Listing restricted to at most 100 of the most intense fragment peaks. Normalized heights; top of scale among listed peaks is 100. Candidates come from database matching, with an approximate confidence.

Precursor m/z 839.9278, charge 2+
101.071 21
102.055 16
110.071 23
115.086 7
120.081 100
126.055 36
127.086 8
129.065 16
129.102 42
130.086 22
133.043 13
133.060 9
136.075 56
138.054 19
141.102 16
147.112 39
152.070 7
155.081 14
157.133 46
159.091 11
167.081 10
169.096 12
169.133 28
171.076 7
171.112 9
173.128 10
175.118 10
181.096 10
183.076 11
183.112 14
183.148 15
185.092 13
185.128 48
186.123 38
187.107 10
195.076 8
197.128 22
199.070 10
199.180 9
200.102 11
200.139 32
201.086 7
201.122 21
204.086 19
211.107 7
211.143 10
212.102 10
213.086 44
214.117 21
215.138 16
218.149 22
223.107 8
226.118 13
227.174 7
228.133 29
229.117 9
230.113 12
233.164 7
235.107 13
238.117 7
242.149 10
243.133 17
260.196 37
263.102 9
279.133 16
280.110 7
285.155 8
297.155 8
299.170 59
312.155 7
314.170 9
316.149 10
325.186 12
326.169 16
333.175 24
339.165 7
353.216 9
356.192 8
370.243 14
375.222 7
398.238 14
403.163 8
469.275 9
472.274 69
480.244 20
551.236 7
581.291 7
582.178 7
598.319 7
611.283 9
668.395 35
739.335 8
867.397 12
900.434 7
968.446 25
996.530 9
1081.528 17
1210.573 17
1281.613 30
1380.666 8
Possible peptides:
#1 ALNVAELTQQMFDAK, probability 0.99
Chemical formula: C73H119N19O24S; Theoretical neutral mass: 1677.8396 Da; Error: +0.9 ppm; Cleavages seen: 13 of 14; Order not fixed by the main ion series: A1-L2
Peaks accounted for: 147.112 (y1), 218.149 (y2), 333.175 (y3), 480.244 (y4), 611.283 (y5), 739.335 (y6), 867.397 (y7), 968.446 (y8), 1081.528 (y9), 1210.573 (y10), 1281.613 (y11), 1380.666 (y12), 185.128 (b2), 299.170 (b3), 398.238 (b4), 469.275 (b5), 598.319 (b6), 129.102 (y1-H2O), 130.086 (y1-NH3), 200.139 (y2-H2O), 201.122 (y2-NH3), 316.149 (y3-NH3), 581.291 (b6-NH3), 157.133 (a2), 370.243 (a4), 285.155 (int NVA), 314.170 (int AEL), 101.071 (Imm-Q), 102.055 (Imm-E), 120.081 (Imm-F)
Further peaks fit a co-eluting peptide: QNDDGSLELEC[Carbamidomethyl]FLEAQPVPDIK, 3+, precursor 839.73. Ions: 260.196 (y2), 375.222 (y3), 472.274 (y4), 668.395 (y6), 996.530 (y9)

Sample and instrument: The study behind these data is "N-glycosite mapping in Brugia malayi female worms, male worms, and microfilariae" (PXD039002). In terms of species, the sample is from Brugia malayi. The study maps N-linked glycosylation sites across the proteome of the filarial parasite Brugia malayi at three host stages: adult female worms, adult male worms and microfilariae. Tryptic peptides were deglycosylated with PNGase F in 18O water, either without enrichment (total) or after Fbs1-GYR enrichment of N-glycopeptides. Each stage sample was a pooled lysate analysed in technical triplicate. Sample conditions: material: microfilariae; time: microfilariae; treatment: PNGase F deglycosylation in 18O water; extract: total tryptic peptides (no enrichment). The proteins had been digested by trypsin. Note that the data were acquired on Q Exactive with HCD fragmentation.